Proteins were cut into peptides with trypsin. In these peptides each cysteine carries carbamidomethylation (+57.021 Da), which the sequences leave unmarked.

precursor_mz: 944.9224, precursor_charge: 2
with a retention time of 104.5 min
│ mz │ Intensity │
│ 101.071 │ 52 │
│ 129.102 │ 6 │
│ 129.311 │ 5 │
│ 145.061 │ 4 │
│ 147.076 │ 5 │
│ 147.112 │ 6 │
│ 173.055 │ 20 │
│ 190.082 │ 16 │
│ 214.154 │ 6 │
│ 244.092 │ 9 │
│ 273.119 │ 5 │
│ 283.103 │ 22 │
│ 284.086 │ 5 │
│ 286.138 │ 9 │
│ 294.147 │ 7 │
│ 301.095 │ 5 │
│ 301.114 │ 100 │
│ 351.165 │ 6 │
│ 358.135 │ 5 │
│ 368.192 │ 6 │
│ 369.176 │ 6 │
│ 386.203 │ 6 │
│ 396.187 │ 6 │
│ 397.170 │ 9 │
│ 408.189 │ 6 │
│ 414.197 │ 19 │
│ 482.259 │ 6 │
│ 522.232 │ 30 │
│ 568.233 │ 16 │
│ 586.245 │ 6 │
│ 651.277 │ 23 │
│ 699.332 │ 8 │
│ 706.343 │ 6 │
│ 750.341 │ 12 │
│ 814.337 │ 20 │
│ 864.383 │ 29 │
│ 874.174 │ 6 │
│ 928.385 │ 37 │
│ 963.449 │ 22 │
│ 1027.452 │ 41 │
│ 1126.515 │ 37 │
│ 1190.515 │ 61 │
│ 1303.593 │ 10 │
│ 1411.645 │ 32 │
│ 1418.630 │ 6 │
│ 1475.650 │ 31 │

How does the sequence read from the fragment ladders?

Precursor m/z 944.9224, charge 2+, neutral mass 1887.830 Da.

The y series is read from the C-terminus and starts from water plus a proton (19.018):
y1 147.112: +128.094 = K
y2 294.147: +147.035 = M(+15.99)
y3 408.189: +114.042 = N
y4 522.232: +114.043 = N
y5 651.277: +129.045 = E
y6 814.337: +163.060 = Y
y7 928.385: +114.048 = N
y8 1027.452: +99.067 = V
y9 1190.515: +163.063 = Y
y10 1303.593: +113.078 = L/I
y11 1418.630: +115.037 = D
y12 1475.650: +57.020 = G
Spacing between the final y ion and MH+: 413.19 = unidentified residues

b series, reading in from the N-terminus, initial value a proton (1.007):
b2 173.055: +172.048 = a gap that may be D + G (this step gives no order)
b3 301.114: +128.059 = Q
b4 414.197: +113.083 = L/I
b6 586.245: +172.048 = a gap that may be D + G (this step gives no order)
b7 699.332: +113.087 = L/I

From these steps alone: (172.048 Da)QLGDLYVNYENNM[Oxidation]K. Leu and Ile weigh the same, so both are written L.

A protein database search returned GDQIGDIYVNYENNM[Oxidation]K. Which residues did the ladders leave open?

Gap 172.048 -> GD (172.048)
Its calculated mass is 1887.831 Da, and the precursor gives 1887.830.

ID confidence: very strong
Matched peaks: 101.071 -> imm. Q, 129.102 -> y1-H2O, 145.061 -> a2, 147.112 -> y1, 173.055 -> b2, 244.092 -> internal DQ, 273.119 -> a3, 283.103 -> b3-H2O, 284.086 -> b3-NH3, 286.138 -> internal IGD, 294.147 -> y2, 301.114 -> b3, 358.135 -> internal ENN, 386.203 -> a4, 396.187 -> b4-H2O, 397.170 -> b4-NH3, 408.189 -> y3, 414.197 -> b4, 522.232 -> y4, 568.233 -> b6-H2O, 586.245 -> b6, 651.277 -> y5, 699.332 -> b7, 750.341 -> y6-CH4SO, 814.337 -> y6, 864.383 -> y7-CH4SO, 928.385 -> y7, 963.449 -> y8-CH4SO, 1027.452 -> y8, 1126.515 -> y9-CH4SO, 1190.515 -> y9, 1303.593 -> y10, 1411.645 -> y12-CH4SO, 1418.630 -> y11, 1475.650 -> y12